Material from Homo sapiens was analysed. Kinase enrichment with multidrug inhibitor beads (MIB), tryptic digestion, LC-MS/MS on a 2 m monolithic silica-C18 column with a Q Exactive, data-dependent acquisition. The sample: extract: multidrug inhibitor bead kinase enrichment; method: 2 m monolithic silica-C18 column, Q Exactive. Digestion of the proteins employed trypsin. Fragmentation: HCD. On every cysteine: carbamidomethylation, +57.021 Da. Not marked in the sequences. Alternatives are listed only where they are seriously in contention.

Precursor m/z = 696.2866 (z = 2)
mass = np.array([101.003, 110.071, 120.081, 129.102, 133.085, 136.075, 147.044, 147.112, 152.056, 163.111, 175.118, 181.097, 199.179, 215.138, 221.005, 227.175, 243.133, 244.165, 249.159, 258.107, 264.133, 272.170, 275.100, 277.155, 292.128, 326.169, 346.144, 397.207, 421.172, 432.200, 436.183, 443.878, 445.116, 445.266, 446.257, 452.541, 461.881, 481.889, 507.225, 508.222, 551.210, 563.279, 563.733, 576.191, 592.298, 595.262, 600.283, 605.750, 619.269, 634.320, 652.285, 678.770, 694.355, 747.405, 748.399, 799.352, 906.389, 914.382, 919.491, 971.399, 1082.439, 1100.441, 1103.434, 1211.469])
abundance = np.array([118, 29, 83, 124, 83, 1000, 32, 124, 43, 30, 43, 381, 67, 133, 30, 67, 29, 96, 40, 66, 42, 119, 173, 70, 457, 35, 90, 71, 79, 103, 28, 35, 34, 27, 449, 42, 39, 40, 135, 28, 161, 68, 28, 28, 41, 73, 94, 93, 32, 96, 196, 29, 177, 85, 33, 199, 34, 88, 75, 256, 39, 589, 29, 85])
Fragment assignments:
immonium F	120.08
immonium Y	136.08
y1	175.12
internal-QQ(deam)	258.11
a2	264.13
y2	272.17
b2-NH3	275.10
b2	292.13
b3	421.17
y3	432.20
b5-NH3	576.19
y4	595.26
y10-H2O++	605.75
y5	652.29
y6	799.35
y7	914.38
y8	971.40
y9-H2O	1082.44
y9	1100.44
y10-NH3	1211.47
Peptide call: YQQ(deam)GDFGYCPR
Match confidence: firm, 99%
Other candidates: -
Molecular formula: C61H82N16O20S | Monoisotopic mass: 1390.5612 Da | Precursor mass error: -1.8 ppm | From protein: Casein kinase II subunit beta (CSNK2B, P67870) | Location: 101-111 | Taxon: Homo sapiens | Residues whose order the peaks leave open: Y1-Q2